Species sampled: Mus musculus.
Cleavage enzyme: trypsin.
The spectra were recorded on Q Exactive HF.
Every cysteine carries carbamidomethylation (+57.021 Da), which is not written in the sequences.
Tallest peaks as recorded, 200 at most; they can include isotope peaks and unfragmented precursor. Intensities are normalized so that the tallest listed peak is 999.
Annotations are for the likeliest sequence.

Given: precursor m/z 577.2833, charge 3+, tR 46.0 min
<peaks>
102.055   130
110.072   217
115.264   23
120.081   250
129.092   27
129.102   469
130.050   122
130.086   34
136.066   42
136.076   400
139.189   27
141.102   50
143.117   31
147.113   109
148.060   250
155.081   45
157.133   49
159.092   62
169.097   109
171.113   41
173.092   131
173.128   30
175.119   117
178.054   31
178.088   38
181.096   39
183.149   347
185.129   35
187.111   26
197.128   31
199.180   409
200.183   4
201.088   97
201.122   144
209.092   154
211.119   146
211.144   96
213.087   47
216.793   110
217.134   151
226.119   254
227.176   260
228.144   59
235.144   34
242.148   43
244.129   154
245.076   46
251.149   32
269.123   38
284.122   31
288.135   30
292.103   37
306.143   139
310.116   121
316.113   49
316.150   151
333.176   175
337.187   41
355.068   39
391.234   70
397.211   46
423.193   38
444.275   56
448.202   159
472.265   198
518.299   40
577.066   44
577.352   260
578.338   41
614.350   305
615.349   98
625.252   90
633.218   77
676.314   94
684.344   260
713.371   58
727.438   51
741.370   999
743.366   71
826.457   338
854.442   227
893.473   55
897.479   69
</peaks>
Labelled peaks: 148.06 -> y1 +E, 333.18 -> y3 +KG, 448.20 -> y4 +D, 676.31 -> y6 +DI, 228.14 -> b2 +AR, 472.27 -> b4 +PF, 684.34 -> b6 +PD, 741.37 -> b7 +G, 854.44 -> b8 +L, 130.05 -> y1-H2O, 316.15 -> y3-NH3, 211.12 -> b2-NH3, 713.37 -> a7, 826.46 -> a8, 242.15 -> int(GLA), 316.11 -> int(AED), 102.06 -> immonium E, 120.08 -> immonium F
Interpretation: ARPFPDGLAEDIDKGE
Probability correct: 0.99
Lower-ranked matches: none
Mods: none
Share of listed intensity explained: 37%
Bonds covered: 9 of 15
From protein: Elongation factor 2 (Eef2, P58252)
Protein positions: 606-621
Species: Mus musculus
Termini: one end was not made by the enzyme
Order not shown by the fragments: A1-R2, P3-F4, P5-D6, A9-E10, D11-I12, K14-G15